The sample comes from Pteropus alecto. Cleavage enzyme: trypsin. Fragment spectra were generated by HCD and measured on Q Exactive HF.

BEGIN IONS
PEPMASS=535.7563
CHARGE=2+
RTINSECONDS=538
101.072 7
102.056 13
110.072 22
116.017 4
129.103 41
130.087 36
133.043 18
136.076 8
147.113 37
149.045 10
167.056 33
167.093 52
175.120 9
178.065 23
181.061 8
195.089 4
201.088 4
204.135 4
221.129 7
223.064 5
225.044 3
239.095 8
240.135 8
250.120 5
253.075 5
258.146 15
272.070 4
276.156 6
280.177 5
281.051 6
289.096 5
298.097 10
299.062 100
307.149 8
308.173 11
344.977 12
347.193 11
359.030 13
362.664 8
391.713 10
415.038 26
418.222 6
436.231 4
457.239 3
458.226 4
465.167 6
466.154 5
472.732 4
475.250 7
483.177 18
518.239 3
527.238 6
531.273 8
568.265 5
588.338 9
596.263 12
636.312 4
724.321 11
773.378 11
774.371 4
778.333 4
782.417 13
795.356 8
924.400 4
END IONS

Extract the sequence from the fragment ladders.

With m/z 535.7563 and charge 2+, the precursor has a neutral mass of 1069.498 Da.

The y ladder begins at 19.018 (water plus a proton) and is read from the C-terminus:
y1 147.113: +128.095 = K
y2 276.156: +129.043 = E
y3 347.193: +71.037 = A
y4 475.250: +128.057 = Q
y5 588.338: +113.088 = L/I
y6 782.417: +194.079 = H(+57.02)
Taking the last y ion from MH+ leaves 288.09 = tentatively C(+57.02) + Q, order unknown

The b series is read from the N-terminus and starts from a proton (1.007):
b2 289.096: +288.089 = tentatively C(+57.02) + Q, order unknown
b3 483.177: +194.081 = H(+57.02)
b4 596.263: +113.086 = L/I
b5 724.321: +128.058 = Q
b6 795.356: +71.035 = A
b7 924.400: +129.044 = E
Subtract the last b ion from the whole peptide (MH+, less water): 128.09 = K

So far the sequence reads [gap 288.089]H[Carbamidomethyl]LQAEK, with masses in place of the unread parts. L is written for L/I.

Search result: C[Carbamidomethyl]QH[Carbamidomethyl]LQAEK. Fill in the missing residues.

C[Carbamidomethyl]Q weighs 288.089, for the gap of 288.089.
Calculated mass 1069.497 Da; observed 1069.498 Da.

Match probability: 90%
Matched peaks: 147.113 [y1+], 276.156 [y2+], 347.193 [y3+], 475.250 [y4+], 588.338 [y5+], 782.417 [y6+], 391.713 [y6++], 289.096 [b2+], 483.177 [b3+], 596.263 [b4+], 724.321 [b5+], 362.664 [b5++], 795.356 [b6+], 924.400 [b7+], 129.103 [y1-H2O+], 130.087 [y1-NH3+], 258.146 [y2-H2O+], 457.239 [y4-H2O+], 458.226 [y4-NH3+], 272.070 [b2-NH3+], 465.167 [b3-H2O+], 466.154 [b3-NH3+], 778.333 [b6-NH3+], 133.043 [a1+], 568.265 [a4+], 527.238 [parent-NH3++], 436.231 [internal QH[Carbamidomethyl]L], 101.072 [immonium Q], 102.056 [immonium E], 110.072 [immonium H]